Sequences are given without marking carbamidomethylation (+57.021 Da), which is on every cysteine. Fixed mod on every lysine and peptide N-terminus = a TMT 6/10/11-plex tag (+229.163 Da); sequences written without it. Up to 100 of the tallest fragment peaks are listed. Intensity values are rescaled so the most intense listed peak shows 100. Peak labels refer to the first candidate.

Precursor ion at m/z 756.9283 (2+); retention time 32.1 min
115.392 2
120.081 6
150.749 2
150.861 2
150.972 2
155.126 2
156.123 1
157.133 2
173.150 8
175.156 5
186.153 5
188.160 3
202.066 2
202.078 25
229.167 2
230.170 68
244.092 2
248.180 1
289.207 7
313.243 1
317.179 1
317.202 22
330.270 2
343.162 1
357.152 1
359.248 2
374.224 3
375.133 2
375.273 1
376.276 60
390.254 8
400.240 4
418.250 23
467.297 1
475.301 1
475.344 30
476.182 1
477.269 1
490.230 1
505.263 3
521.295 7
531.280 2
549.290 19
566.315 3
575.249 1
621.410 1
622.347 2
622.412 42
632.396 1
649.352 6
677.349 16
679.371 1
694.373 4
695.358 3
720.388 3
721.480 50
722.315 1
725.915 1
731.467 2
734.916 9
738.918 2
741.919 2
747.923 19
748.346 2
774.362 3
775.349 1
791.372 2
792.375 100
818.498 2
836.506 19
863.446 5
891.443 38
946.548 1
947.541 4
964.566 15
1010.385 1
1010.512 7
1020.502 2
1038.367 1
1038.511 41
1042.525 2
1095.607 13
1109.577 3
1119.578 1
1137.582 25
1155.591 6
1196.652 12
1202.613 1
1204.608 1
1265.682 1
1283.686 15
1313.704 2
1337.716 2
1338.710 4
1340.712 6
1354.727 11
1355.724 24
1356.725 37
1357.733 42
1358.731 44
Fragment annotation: 376.276 [y1]; 475.344 [y2]; 622.412 [y3]; 721.480 [y4]; 836.506 [y5]; 964.566 [y6]; 1095.607 [y7]; 1196.652 [y8]; 317.202 [b1]; 418.250 [b2]; 549.290 [b3]; 677.349 [b4]; 792.375 [b5]; 891.443 [b6]; 1038.511 [b7]; 1137.582 [b8]; 359.248 [y1-NH3]; 818.498 [y5-H2O]; 946.548 [y6-H2O]; 947.541 [y6-NH3]; 400.240 [b2-H2O]; 531.280 [b3-H2O]; 774.362 [b5-H2O]; 775.349 [b5-NH3]; 1020.502 [b7-H2O]; 1119.578 [b8-H2O]; 289.207 [a1]; 390.254 [a2]; 521.295 [a3]; 649.352 [a4]; 863.446 [a6]; 1010.512 [a7]; 747.923 [prec-H2O++]; 244.092 [int(QD)]; 343.162 [int(QDV)]; 375.133 [int(MQD)]; 476.182 [int(TMQD)]; 490.230 [int(QDVF)]; 120.081 [imm F]; 230.170 [cleaved tag]
Leading candidate: STMQDVFVK
Posterior probability: 99%
Alternatives: n/a
PTMs: only the fixed ones; Precursor error: -0.2 ppm; Share of listed intensity explained: 68%; Cleavages seen: 8 of 8; Order taken from the database: none

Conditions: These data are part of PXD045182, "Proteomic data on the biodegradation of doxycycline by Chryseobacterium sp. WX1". Origin (species): Chryseobacterium sp. P567. Recorded for this sample: strain: WX1; material: cells; time: 24 h; medium: doxycycline degradation medium. The digest was prepared with trypsin. MS2 spectra: HCD, acquired on Orbitrap Exploris 480.